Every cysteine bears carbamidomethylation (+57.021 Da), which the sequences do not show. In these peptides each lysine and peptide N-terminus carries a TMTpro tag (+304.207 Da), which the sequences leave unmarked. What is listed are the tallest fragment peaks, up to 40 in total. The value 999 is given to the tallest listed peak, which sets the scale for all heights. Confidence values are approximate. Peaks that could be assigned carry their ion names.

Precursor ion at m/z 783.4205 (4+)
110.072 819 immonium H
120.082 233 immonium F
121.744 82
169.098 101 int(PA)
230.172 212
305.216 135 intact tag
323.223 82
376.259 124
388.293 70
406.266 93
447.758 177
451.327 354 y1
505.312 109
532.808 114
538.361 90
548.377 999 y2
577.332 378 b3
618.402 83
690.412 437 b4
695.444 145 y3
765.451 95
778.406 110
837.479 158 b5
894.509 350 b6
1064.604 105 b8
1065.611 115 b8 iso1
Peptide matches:
- SNAIFGLGVLAEHGGCPAQDHFPK (high)
PTMs: only the fixed ones
Theoretical neutral mass: 3129.6315 Da
Error: +6.8 ppm
Explained intensity: 75%
Bonds covered: 8 of 23
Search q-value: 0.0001
Taxon: Mus musculus
Neutral mass: 3129.653 Da
Stretches of unproven order: S1-A3, L7-G8, V9-H21

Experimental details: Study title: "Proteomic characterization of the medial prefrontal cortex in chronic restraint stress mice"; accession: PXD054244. This sample is of Mus musculus origin. Sample details: material: medial prefrontal cortex. The proteins were cleaved with trypsin. MS used: Orbitrap Fusion Lumos.